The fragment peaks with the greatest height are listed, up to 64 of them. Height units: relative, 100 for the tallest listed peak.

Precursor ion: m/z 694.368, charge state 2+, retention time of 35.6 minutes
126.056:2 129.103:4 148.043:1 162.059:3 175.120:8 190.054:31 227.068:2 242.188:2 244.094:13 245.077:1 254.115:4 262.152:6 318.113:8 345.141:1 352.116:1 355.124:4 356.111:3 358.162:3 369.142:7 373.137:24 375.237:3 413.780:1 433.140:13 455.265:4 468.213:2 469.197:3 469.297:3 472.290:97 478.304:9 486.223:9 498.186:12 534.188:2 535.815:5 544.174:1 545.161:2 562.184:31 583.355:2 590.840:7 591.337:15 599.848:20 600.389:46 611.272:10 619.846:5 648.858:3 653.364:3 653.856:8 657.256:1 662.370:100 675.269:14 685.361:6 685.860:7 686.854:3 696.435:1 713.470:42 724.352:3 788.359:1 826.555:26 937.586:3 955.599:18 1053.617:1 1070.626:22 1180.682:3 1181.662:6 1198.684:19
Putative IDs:
- (ac)-M(ox)QDELLKPISR (0.99)
Explained intensity: 94%
Bonds covered: 10 of 10
Protein: Little elongation complex subunit 2 (ICE2, Q659A1)
Position in protein: 651-661
Protein's organism: Homo sapiens
Precursor neutral mass: 1386.721 Da
Order taken from the database: none
Interpreted peaks: y(1) (175.120) | y(2) (262.152) | y(3) (375.237) | y(4) (472.290) | y(5) (600.389) | y(6) (713.470) | y(7) (826.555) | y(7)++ (413.780) | y(8) (955.599) | y(8)++ (478.304) | y(9) (1070.626) | y(9)++ (535.815) | y(10) (1198.684) | y(10)++ (599.848) | b(1) (190.054) | b(2) (318.113) | b(3) (433.140) | b(4) (562.184) | b(5) (675.269) | b(6) (788.359) | y(4)-NH3 (455.265) | y(5)-NH3 (583.355) | y(8)-H2O (937.586) | y(8)-H2O++ (469.297) | y(10)-H2O (1180.682) | y(10)-NH3 (1181.662) | y(10)-H2O++ (590.840) | y(10)-NH3++ (591.337) | b(2)-CH4SO (254.115) | b(3)-CH4SO (369.142) | b(4)-CH4SO (498.186) | b(4)-H2O (544.174) | b(4)-NH3 (545.161) | b(5)-CH4SO (611.272) | b(5)-H2O (657.256) | b(6)-CH4SO (724.352) | a(1) (162.059) | a(4) (534.188) | prec-CH4SO++ (662.370) | prec-H2O++ (685.361) | prec-NH3++ (685.860) | int. DE-H2O (227.068) | int. LK (242.188) | int. QD (244.094) | int. DE (245.077) | int. QDE-H2O (355.124) | int. DEL (358.162) | int. QDE (373.137) | int. QDEL (486.223)

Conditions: The sample is from Homo sapiens. Cleavage enzyme: trypsin. Fragmentation mode: HCD.